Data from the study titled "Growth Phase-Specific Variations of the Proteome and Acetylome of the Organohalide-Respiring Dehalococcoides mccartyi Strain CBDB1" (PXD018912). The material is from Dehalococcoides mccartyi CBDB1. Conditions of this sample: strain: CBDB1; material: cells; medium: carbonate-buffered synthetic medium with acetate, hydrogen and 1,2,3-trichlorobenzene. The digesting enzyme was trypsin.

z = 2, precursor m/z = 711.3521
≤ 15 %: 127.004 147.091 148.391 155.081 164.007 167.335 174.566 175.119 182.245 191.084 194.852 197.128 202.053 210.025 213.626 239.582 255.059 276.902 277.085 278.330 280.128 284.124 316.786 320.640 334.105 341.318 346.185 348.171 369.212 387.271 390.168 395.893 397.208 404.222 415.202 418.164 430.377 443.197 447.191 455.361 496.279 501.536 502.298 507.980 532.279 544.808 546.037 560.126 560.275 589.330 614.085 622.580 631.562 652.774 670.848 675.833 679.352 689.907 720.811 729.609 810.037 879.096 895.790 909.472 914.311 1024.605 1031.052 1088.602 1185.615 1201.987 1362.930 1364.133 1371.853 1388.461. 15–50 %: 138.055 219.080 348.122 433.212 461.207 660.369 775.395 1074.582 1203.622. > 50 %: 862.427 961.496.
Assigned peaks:
y1	175.119
y3	387.271
y4	502.298
y5	589.330
y6	660.369
y7	775.395
y8	862.427
y9	961.496
y10	1074.582
y11	1203.622
y12++	675.833
b2	219.080
b3	348.122
b4	461.207
b5	560.275
y11-H2O	1185.615
b2-CH4SO	155.081
b3-CH4SO	284.124
b4-CH4SO	397.208
b4-H2O	443.197
b5-CH4SO	496.279
a2	191.084
a4	433.212
a5	532.279
p-CH4SO++	679.352
internal M(ox)E	277.085
internal M(ox)EI	390.168
Match: AM(ox)EIVSDASDLVR (almost certain)
Modifications: oxidation on M2 | Mass error: +2.0 ppm | Share of listed intensity explained: 78% | Bonds covered: 11 of 12 | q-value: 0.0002 | Source protein: Carbamoyl phosphate synthase large chain (carB, A0A916KMT1) | Protein positions: 728-740 | Protein's organism: Dehalococcoides mccartyi | Observed mass: 1420.690 Da | Residues the ladder does not order: L11-V12